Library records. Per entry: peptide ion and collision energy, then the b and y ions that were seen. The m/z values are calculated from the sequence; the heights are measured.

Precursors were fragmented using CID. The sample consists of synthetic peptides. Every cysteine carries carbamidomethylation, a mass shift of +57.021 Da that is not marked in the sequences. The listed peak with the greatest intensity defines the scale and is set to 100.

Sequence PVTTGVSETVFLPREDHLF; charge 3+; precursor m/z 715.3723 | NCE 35
m/z 279.17 (I=1.0) <y2>
m/z 298.18 (I=2.0) <b3>
m/z 399.22 (I=1.0) <b4>
m/z 416.23 (I=1.0) <y3>
m/z 456.25 (I=2.0) <b5>
m/z 457.23 (I=3.0) <y7^2+>
m/z 513.77 (I=2.0) <y8^2+>
m/z 531.26 (I=2.0) <y4>
m/z 555.31 (I=4.0) <b6>
m/z 587.31 (I=3.0) <y9^2+>
m/z 636.84 (I=3.0) <y10^2+>
m/z 642.35 (I=2.0) <b7>
m/z 660.30 (I=22.0) <y5>
m/z 687.36 (I=9.0) <y11^2+>
m/z 751.89 (I=4.0) <y12^2+>
m/z 771.39 (I=1.0) <b8>
m/z 795.40 (I=20.0) <y13^2+>
m/z 807.43 (I=1.0) <b15^2+>
m/z 816.40 (I=1.0) <y6>
m/z 844.94 (I=8.0) <y14^2+>
m/z 864.94 (I=3.0) <b16^2+>
m/z 872.44 (I=1.0) <b9>
m/z 873.45 (I=23.0) <y15^2+>
m/z 913.45 (I=12.0) <y7>
m/z 923.97 (I=21.0) <y16^2+>
m/z 933.47 (I=20.0) <b17^2+>
m/z 971.50 (I=2.0) <b10>
m/z 974.49 (I=100.0) <y17^2+>
m/z 990.02 (I=3.0) <b18^2+>
m/z 1024.03 (I=8.0) <y18^2+>
m/z 1026.54 (I=4.0) <y8>
m/z 1118.57 (I=1.0) <b11>
m/z 1173.61 (I=5.0) <y9>

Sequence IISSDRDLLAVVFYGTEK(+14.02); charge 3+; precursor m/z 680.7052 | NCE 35
m/z 227.18 (I=2.0) <b2>
m/z 290.17 (I=2.0) <y2>
m/z 391.22 (I=11.0) <y3>
m/z 429.22 (I=9.0) <y7^2+>
m/z 448.24 (I=46.0) <y4>
m/z 450.74 (I=4.0) <b8^2+>
m/z 478.76 (I=5.0) <y8^2+>
m/z 507.28 (I=9.0) <b9^2+>
m/z 514.28 (I=2.0) <y9^2+>
m/z 516.27 (I=1.0) <b5>
m/z 542.80 (I=31.0) <b10^2+>
m/z 570.82 (I=2.0) <y10^2+>
m/z 592.34 (I=80.0) <b11^2+>
m/z 611.30 (I=56.0) <y5>
m/z 627.36 (I=1.0) <y11^2+>
m/z 641.87 (I=67.0) <b12^2+>
m/z 672.37 (I=2.0) <b6>
m/z 715.41 (I=48.0) <b13^2+>
m/z 758.37 (I=100.0) <y6>
m/z 787.39 (I=4.0) <b7>
m/z 796.94 (I=54.0) <b14^2+>
m/z 825.45 (I=15.0) <b15^2+>
m/z 857.44 (I=69.0) <y7>
m/z 863.95 (I=2.0) <y15^2+>
m/z 875.97 (I=7.0) <b16^2+>
m/z 900.48 (I=8.0) <b8>
m/z 907.47 (I=41.0) <y16^2+>
m/z 940.49 (I=8.0) <b17^2+>
m/z 956.51 (I=18.0) <y8>
m/z 1013.56 (I=7.0) <b9>
m/z 1027.55 (I=9.0) <y9>
m/z 1084.60 (I=18.0) <b10>
m/z 1183.67 (I=13.0) <b11>
m/z 1282.74 (I=1.0) <b12>

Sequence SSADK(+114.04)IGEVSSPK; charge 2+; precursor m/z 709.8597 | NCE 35
m/z 244.17 (I=14.0) <y2>
m/z 331.20 (I=13.0) <y3>
m/z 361.14 (I=5.0) <b4>
m/z 418.23 (I=19.0) <y4>
m/z 517.30 (I=35.0) <y5>
m/z 529.80 (I=22.0) <y9^2+>
m/z 587.31 (I=23.0) <y10^2+>
m/z 603.27 (I=29.0) <b5>
m/z 622.83 (I=44.0) <y11^2+>
m/z 636.81 (I=2.0) <b12^2+>
m/z 646.34 (I=17.0) <y6>
m/z 666.34 (I=6.0) <y12^2+>
m/z 703.36 (I=100.0) <y7>
m/z 716.36 (I=9.0) <b6>
m/z 773.38 (I=8.0) <b7>
m/z 816.45 (I=73.0) <y8>
m/z 902.42 (I=20.0) <b8>
m/z 1001.49 (I=21.0) <b9>
m/z 1058.58 (I=18.0) <y9>
m/z 1088.52 (I=17.0) <b10>
m/z 1173.61 (I=6.0) <y10>
m/z 1175.55 (I=18.0) <b11>
m/z 1244.65 (I=1.0) <y11>

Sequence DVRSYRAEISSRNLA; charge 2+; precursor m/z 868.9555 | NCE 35
m/z 371.20 (I=2.0) <b3>
m/z 473.28 (I=1.0) <y4>
m/z 632.82 (I=1.0) <b11^2+>
m/z 647.35 (I=1.0) <y6>
m/z 683.86 (I=5.0) <y12^2+>
m/z 710.87 (I=3.0) <b12^2+>
m/z 760.43 (I=8.0) <y7>
m/z 761.91 (I=7.0) <y13^2+>
m/z 767.89 (I=5.0) <b13^2+>
m/z 777.40 (I=2.0) <b6>
m/z 811.44 (I=100.0) <y14^2+>
m/z 824.43 (I=15.0) <b14^2+>
m/z 848.44 (I=32.0) <b7>
m/z 889.47 (I=1.0) <y8>
m/z 960.51 (I=5.0) <y9>
m/z 977.48 (I=3.0) <b8>
m/z 1366.71 (I=2.0) <y12>

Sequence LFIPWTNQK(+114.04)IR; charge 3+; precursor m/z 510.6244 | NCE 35
m/z 175.12 (I=3.0) <y1>
m/z 261.16 (I=31.0) <b2>
m/z 288.20 (I=5.0) <y2>
m/z 329.70 (I=1.0) <y4^2+>
m/z 374.24 (I=11.0) <b3>
m/z 386.72 (I=3.0) <y5^2+>
m/z 437.25 (I=3.0) <y6^2+>
m/z 471.30 (I=2.0) <b4>
m/z 530.34 (I=6.0) <y3>
m/z 578.81 (I=82.0) <y8^2+>
m/z 621.84 (I=2.0) <b9^2+>
m/z 635.36 (I=100.0) <y9^2+>
m/z 657.38 (I=4.0) <b5>
m/z 658.40 (I=5.0) <y4>
m/z 708.89 (I=12.0) <y10^2+>
m/z 758.42 (I=2.0) <b6>
m/z 772.44 (I=1.0) <y5>
m/z 873.49 (I=2.0) <y6>

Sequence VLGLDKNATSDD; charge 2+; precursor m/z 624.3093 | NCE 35
m/z 213.16 (I=19.0) <b2>
m/z 249.07 (I=15.0) <y2>
m/z 270.18 (I=14.0) <b3>
m/z 336.10 (I=18.0) <y3>
m/z 375.67 (I=2.0) <y7^2+>
m/z 383.27 (I=11.0) <b4>
m/z 437.15 (I=20.0) <y4>
m/z 456.76 (I=4.0) <b9^2+>
m/z 489.72 (I=5.0) <y9^2+>
m/z 498.29 (I=13.0) <b5>
m/z 500.28 (I=8.0) <b10^2+>
m/z 508.19 (I=10.0) <y5>
m/z 518.23 (I=15.0) <y10^2+>
m/z 557.79 (I=93.0) <b11^2+>
m/z 574.78 (I=22.0) <y11^2+>
m/z 740.43 (I=10.0) <b7>
m/z 750.33 (I=17.0) <y7>
m/z 811.47 (I=39.0) <b8>
m/z 865.35 (I=60.0) <y8>
m/z 912.51 (I=52.0) <b9>
m/z 978.44 (I=9.0) <y9>
m/z 999.55 (I=27.0) <b10>
m/z 1035.46 (I=100.0) <y10>
m/z 1148.54 (I=2.0) <y11>

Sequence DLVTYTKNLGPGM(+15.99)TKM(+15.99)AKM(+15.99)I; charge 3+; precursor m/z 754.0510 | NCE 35
m/z 229.12 (I=7.9) <b2>
m/z 279.14 (I=5.3) <y2>
m/z 328.19 (I=5.3) <b3>
m/z 411.22 (I=5.3) <b7^2+>
m/z 429.23 (I=5.3) <b4>
m/z 578.28 (I=13.2) <y10^2+>
m/z 606.79 (I=7.9) <y11^2+>
m/z 625.30 (I=5.3) <y5>
m/z 663.33 (I=5.3) <y12^2+>
m/z 693.35 (I=2.6) <b6>
m/z 703.85 (I=2.6) <b13^2+>
m/z 720.36 (I=15.8) <y13^2+>
m/z 784.40 (I=10.5) <y14^2+>
m/z 834.93 (I=31.6) <y15^2+>
m/z 854.45 (I=5.3) <y7>
m/z 916.46 (I=39.5) <y16^2+>
m/z 927.46 (I=7.9) <b17^2+>
m/z 935.48 (I=65.8) <b8>
m/z 966.98 (I=100.0) <y17^2+>
m/z 991.51 (I=81.6) <b18^2+>
m/z 1016.52 (I=36.8) <y18^2+>
m/z 1048.57 (I=7.9) <b9>
m/z 1105.59 (I=5.3) <b10>

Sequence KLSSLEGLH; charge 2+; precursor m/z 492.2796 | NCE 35
m/z 156.08 (I=32.2) <y1>
m/z 242.19 (I=11.9) <b2>
m/z 269.16 (I=3.6) <y2>
m/z 326.18 (I=19.0) <y3>
m/z 329.22 (I=3.6) <b3>
m/z 371.69 (I=2.4) <y7^2+>
m/z 416.25 (I=8.3) <b4>
m/z 428.23 (I=3.6) <y8^2+>
m/z 455.22 (I=13.1) <y4>
m/z 529.33 (I=7.1) <b5>
m/z 568.31 (I=8.3) <y5>
m/z 655.34 (I=16.7) <y6>
m/z 658.38 (I=13.1) <b6>
m/z 715.40 (I=3.6) <b7>
m/z 742.37 (I=100.0) <y7>
m/z 828.48 (I=59.5) <b8>
m/z 855.46 (I=66.7) <y8>

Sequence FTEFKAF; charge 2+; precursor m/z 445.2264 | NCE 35
m/z 166.09 (I=12.0) <y1>
m/z 237.12 (I=3.0) <y2>
m/z 249.12 (I=44.0) <b2>
m/z 362.69 (I=4.0) <b6^2+>
m/z 365.22 (I=5.0) <y3>
m/z 371.69 (I=8.0) <y6^2+>
m/z 378.17 (I=4.0) <b3>
m/z 512.29 (I=22.0) <y4>
m/z 525.23 (I=2.0) <b4>
m/z 641.33 (I=100.0) <y5>
m/z 653.33 (I=3.0) <b5>
m/z 724.37 (I=14.0) <b6>
m/z 742.38 (I=16.0) <y6>

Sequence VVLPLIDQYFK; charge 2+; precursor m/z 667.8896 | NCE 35
m/z 199.14 (I=8.0) <b2>
m/z 312.23 (I=18.0) <b3>
m/z 457.24 (I=1.0) <y3>
m/z 512.28 (I=56.0) <y8^2+>
m/z 522.36 (I=2.0) <b5>
m/z 568.82 (I=78.0) <y9^2+>
m/z 585.30 (I=3.0) <y4>
m/z 635.45 (I=6.0) <b6>
m/z 700.33 (I=8.0) <y5>
m/z 750.48 (I=1.0) <b7>
m/z 813.41 (I=5.0) <y6>
m/z 926.50 (I=2.0) <y7>
m/z 1023.55 (I=100.0) <y8>
m/z 1041.60 (I=2.0) <b9>
m/z 1136.64 (I=17.0) <y9>
m/z 1188.67 (I=2.0) <b10>

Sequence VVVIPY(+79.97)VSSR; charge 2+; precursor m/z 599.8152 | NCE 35
m/z 199.14 (I=11.0) <b2>
m/z 298.21 (I=34.0) <b3>
m/z 394.67 (I=17.0) <y6^2+>
m/z 411.30 (I=28.0) <b4>
m/z 451.21 (I=25.0) <y7^2+>
m/z 500.75 (I=7.0) <y8^2+>
m/z 691.28 (I=1.0) <y5>
m/z 788.33 (I=100.0) <y6>
m/z 901.42 (I=40.0) <y7>
m/z 937.48 (I=1.0) <b8>
m/z 1000.49 (I=13.0) <y8>